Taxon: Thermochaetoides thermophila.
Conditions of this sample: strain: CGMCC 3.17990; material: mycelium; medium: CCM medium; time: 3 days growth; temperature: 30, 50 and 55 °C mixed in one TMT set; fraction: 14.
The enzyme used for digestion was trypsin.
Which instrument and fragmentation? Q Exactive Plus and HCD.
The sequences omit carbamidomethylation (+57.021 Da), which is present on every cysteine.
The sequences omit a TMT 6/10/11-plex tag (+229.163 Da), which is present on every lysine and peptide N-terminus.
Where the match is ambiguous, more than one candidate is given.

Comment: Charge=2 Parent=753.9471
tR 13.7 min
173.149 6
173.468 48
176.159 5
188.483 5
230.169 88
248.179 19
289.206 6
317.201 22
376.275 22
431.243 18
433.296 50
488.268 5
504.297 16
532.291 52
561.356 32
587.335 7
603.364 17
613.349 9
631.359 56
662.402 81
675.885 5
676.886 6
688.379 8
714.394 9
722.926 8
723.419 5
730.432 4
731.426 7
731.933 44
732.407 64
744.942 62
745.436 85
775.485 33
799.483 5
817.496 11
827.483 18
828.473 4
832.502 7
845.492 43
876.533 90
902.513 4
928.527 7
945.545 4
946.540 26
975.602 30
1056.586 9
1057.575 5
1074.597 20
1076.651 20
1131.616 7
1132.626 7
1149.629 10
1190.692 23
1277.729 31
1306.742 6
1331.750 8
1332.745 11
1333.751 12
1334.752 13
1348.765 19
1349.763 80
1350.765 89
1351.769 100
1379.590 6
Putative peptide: SNTVTITQGK, probability 99%
Modified residues: only the fixed ones; Molecular formula: C59[13C]8H117N15[15N]2O21; Calculated monoisotopic mass: 1505.8819 Da; Intensity explained: 64%; Bond coverage: 9 of 9; From protein: Pectinesterase (CTHT_0037600, G0S800); Location: 97-106; Neutral mass: 1505.880 Da
Peak labels: intact tag (230.169); a1 (289.206); b1 (317.201); y1 (376.275); b2 (431.243); y2 (433.296); a3 (504.297); b3 (532.291); y3 (561.356); y9-NH3^2 (587.335); a4 (603.364); b4-H2O (613.349); b4 (631.359); y4 (662.402); b5-H2O (714.394); b5 (732.407); prec-H2O^2 (744.942); prec-NH3^2 (745.436); y5 (775.485); a6 (817.496); b6-H2O (827.483); b6 (845.492); y6 (876.533); b7-H2O (928.527); b7 (946.540); y7 (975.602); b8-H2O (1056.586); b8-NH3 (1057.575); b8 (1074.597); y8 (1076.651); b9 (1131.616); b9 iso1 (1132.626); y9 (1190.692)